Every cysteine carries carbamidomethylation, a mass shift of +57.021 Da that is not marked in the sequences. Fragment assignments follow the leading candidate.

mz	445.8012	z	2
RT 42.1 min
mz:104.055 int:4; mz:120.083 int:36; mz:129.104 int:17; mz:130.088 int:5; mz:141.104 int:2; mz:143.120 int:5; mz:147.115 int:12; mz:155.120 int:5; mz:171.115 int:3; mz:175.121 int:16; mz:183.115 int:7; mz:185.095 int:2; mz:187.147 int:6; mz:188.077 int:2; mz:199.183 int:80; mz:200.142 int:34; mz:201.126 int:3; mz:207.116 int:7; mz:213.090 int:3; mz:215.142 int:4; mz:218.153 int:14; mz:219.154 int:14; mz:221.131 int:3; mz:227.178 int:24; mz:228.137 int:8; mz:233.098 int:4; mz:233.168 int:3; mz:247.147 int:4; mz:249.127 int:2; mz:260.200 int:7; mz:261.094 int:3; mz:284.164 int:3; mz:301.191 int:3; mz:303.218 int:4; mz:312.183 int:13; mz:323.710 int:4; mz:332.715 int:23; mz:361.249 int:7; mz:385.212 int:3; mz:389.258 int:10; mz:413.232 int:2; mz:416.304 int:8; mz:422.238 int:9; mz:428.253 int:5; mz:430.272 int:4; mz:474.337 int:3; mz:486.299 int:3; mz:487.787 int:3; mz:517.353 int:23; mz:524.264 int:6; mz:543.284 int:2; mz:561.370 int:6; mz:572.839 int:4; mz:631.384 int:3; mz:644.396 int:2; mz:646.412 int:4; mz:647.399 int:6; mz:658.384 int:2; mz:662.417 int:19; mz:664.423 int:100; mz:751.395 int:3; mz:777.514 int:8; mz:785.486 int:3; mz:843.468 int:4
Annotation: 175.121 y1 | 303.218 y2 | 416.304 y3 | 517.353 y4 | 664.423 y5 | 332.715 y5^2+ | 777.514 y6 | 389.258 y6^2+ | 227.178 b2 | 646.412 y5-18 | 647.399 y5-17 | 323.710 y5-18^2+ | 199.183 a2 | 187.147 int(TL-28) | 215.142 int(TL) | 221.131 int(FT-28) | 249.127 int(FT) | 120.083 imm(F)
Call: LIFTLKR
Match confidence: 85%
Alternatives: anything else - 15%
Modified residues: none | Monoisotopic mass: 889.5749 Da | Explained intensity: 56% | Residues the ladder does not order: none

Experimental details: Five meat-spoiling bacteria (Brochothrix thermosphacta and four lactic acid bacteria of the genera Carnobacterium and Leuconostoc) were grown in a meat simulation medium under constant aeration with air, 100% N2, 30% CO2/70% O2 or 30% CO2/70% N2. The study asks how oxygen and carbon dioxide reshape each species' proteome, using label-free quantitative proteomics of exponential-phase cells from triplicate cultures. Sample conditions: material: bacterial cells; medium: meat simulation medium; time: exponential growth phase. Digestion of the proteins employed trypsin. For these measurements the instrument was Q Exactive HF-X and fragmentation was done by HCD.